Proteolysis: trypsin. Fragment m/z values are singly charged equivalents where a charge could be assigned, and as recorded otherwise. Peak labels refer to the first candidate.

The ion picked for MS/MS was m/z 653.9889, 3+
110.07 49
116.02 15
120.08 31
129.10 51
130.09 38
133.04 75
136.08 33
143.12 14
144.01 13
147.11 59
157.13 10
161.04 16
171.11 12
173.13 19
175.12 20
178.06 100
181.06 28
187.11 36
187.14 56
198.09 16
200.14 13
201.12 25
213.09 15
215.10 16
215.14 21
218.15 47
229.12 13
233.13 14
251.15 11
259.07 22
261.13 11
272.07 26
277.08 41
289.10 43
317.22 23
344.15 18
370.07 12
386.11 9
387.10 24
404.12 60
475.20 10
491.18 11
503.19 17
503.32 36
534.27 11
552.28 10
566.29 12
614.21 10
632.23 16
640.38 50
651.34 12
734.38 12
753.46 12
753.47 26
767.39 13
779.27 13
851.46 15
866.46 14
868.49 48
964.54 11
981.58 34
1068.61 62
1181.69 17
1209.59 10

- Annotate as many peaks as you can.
  147.11: y1 | 218.15: y2 | 317.22: y3 | 503.32: y5 | 640.38: y6 | 753.46: y7 | 868.49: y8 | 981.58: y9 | 1068.61: y10 | 1181.69: y11 | 289.10: b2 | 404.12: b3 | 503.19: b4 | 632.23: b5 | 779.27: b6 | 129.10: y1-H2O | 130.09: y1-NH3 | 200.14: y2-H2O | 201.12: y2-NH3 | 851.46: y8-NH3 | 964.54: y9-NH3 | 272.07: b2-NH3 | 386.11: b3-H2O | 387.10: b3-NH3 | 133.04: a1 | 475.20: a4 | 143.12: int. VA-CO | 171.11: int. VA | 187.11: int. SV | 215.10: int. DV | 229.12: int. VE | 233.13: int. M(+15.99)L-CO | 251.15: int. LH | 259.07: int. EM(+15.99)-H2O | 261.13: int. M(+15.99)L | 277.08: int. EM(+15.99) | 344.15: int. DVE | 491.18: int. DVEM(+15.99) | 110.07: imm(H)

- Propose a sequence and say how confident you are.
  C(+57.02)QDVEM(+15.99)LSLDLHSVVAK
Est. probability: 99%

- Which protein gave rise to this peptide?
  Exocyst complex component 3 (LOC118281579, A0A9R0DK72, Spodoptera frugiperda), residues 670 to 686.